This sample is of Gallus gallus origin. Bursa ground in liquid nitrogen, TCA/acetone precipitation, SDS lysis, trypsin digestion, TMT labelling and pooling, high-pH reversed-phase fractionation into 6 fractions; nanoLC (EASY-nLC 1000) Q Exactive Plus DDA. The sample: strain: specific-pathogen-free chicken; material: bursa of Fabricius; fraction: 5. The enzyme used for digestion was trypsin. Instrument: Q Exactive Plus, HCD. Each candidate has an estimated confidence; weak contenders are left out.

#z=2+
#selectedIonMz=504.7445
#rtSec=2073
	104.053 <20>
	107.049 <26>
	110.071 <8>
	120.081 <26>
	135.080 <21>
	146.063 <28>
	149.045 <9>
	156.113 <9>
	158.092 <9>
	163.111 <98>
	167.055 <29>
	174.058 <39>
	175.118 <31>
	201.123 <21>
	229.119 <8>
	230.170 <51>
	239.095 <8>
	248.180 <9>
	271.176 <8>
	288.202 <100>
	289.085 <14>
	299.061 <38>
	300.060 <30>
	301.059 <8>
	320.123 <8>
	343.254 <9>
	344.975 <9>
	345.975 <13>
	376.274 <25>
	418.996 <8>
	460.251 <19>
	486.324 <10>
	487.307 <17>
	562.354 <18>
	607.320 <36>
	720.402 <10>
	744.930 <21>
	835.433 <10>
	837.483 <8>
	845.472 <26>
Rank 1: (+42.01)-MDLFGDLR - 99%
PTMs: acetylation on the N-terminus
Formula: C44H69N11O14S
Calculated mass: 1007.4746 Da
Mass error: -0.2 ppm
Intensity explained: 40%
Bonds covered: 6 of 7
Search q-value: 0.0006
From protein: Signal peptidase complex catalytic subunit SEC11 (SEC11C, A0A8V0YDP0)
Protein positions: 1-8
Taxon: Gallus gallus
Order not fixed by the main ion series: G5-D6
Fragment assignments:
immonium M: 104.053
immonium F: 120.081
a1: 146.063
y1-NH3: 158.092
b1: 174.058
y1: 175.118
y2-NH3: 271.176
y2: 288.202
b2: 289.085
internal FGD: 320.123
y4: 460.251
y5: 607.320
y6: 720.402
y7: 835.433